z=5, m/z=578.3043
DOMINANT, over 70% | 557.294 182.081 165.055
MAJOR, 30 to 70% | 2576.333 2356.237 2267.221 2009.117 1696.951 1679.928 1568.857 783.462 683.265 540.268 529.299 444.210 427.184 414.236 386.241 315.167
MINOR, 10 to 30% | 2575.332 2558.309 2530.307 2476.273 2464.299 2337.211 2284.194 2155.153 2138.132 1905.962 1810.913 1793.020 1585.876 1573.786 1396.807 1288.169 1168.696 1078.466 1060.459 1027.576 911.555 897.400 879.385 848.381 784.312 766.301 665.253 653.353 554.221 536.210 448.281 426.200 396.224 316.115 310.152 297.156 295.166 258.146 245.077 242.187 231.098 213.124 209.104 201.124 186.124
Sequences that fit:
1. KEGEIIIKKEVEDGKITEDEAHTLY	99%
PTMs: none | Elemental formula: C127H207N31O45 | Calculated monoisotopic mass: 2886.4862 Da | Precursor mass error: -0.4 ppm | Explained intensity: 64% | Bonds covered: 16 of 24 | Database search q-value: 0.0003 | Precursor neutral mass: 2886.485 Da | Order taken from the database: K1-E2, K9-E10, V11-E12, D13-G14, T17-E18, A21-T23
Peak assignments: {"y1": 182.08, "GK internal": 186.12, "AH internal": 209.10, "TE internal": 231.10, "IK internal": 242.19, "ED internal": 245.08, "b2": 258.15, "y2": 295.17, "b3-H2O": 297.16, "AHT internal": 310.15, "b3": 315.17, "EGE internal": 316.12, "KKE internal": 386.24, "DGKI internal": 414.24, "b4-H2O": 426.20, "b4-NH3": 427.18, "b4": 444.21, "a5": 529.30, "b5-NH3": 540.27, "b5": 557.29, "b6-NH3": 653.35, "b7": 783.46, "y7": 848.38, "b8": 911.56, "y9-H2O": 1060.46, "y9": 1078.47, "b10": 1168.70, "b23-H2O++": 1288.17, "b12": 1396.81, "b14": 1568.86, "b15-NH3": 1679.93, "b15": 1696.95, "b16-NH3": 1793.02, "b19-NH3": 2138.13, "b19": 2155.15, "b20": 2284.19, "b21-H2O": 2337.21, "b23-H2O": 2575.33, "b23-NH3": 2576.33}

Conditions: The sample analysed here came from Caenorhabditis elegans. Sample details: strain: syp-4::ha(ie29); gfp::cosa-1(meIs8); genotype: HA-tagged SYP-4, GFP-tagged COSA-1; material: meiotic nuclei from germline; time: young adult (48 hours after L1); medium: peptone-enriched nematode growth medium with E. coli OP50; treatment: bait: anti-HA antibody (SYP-4::HA); extract: anti-HA immunoprecipitation, in-gel digestion. Cleaved with chymotrypsin.